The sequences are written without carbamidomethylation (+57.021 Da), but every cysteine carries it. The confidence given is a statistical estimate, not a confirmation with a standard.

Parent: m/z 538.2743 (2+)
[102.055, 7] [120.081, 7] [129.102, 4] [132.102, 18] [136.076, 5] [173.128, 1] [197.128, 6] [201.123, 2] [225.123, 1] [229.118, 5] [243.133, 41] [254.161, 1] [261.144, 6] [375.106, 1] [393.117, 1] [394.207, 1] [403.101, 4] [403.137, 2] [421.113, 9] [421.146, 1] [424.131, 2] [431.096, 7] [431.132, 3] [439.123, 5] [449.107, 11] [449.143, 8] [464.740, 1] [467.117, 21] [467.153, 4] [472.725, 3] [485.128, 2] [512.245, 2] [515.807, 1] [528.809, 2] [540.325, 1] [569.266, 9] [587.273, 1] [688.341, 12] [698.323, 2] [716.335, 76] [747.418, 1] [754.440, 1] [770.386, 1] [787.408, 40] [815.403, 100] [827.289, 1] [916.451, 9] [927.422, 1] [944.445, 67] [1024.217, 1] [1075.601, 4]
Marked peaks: [(132.102, "y(1)"), (261.144, "y(2)"), (254.161, "b(2)"), (512.245, "b(4)"), (569.266, "b(5)"), (716.335, "b(6)"), (815.403, "b(7)"), (944.445, "b(8)"), (472.725, "b(8) 2+"), (243.133, "y(2)-H2O"), (698.323, "b(6)-H2O"), (927.422, "b(8)-NH3"), (688.341, "a(6)"), (787.408, "a(7)"), (916.451, "a(8)"), (201.123, "internal VE-CO"), (229.118, "internal VE"), (102.055, "imm E"), (120.081, "imm F")]
First choice: RPEEGFVEL
Estimated probability: 0.99
PTMs: none; Calculated mass: 1074.5346 Da; Precursor mass error: -0.5 ppm; Backbone bonds with an ion: 6 of 8; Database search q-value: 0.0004; Measured neutral mass: 1074.534 Da; Order not shown by the fragments: R1-P2

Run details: Source organism: Homo sapiens. Sample details: strain: Jurkat; material: cells; health: T-cell acute lymphoblastic leukemia; treatment: lysis with Triton X-100; dose: 0.113% (w/v); detergent concentration: high relative to critical micelle concentration; extract: HLA class I immunoprecipitation (W6/32); fraction: pooled odd fractions. The samples were not digested with a protease. For these measurements the instrument was Orbitrap Fusion Lumos.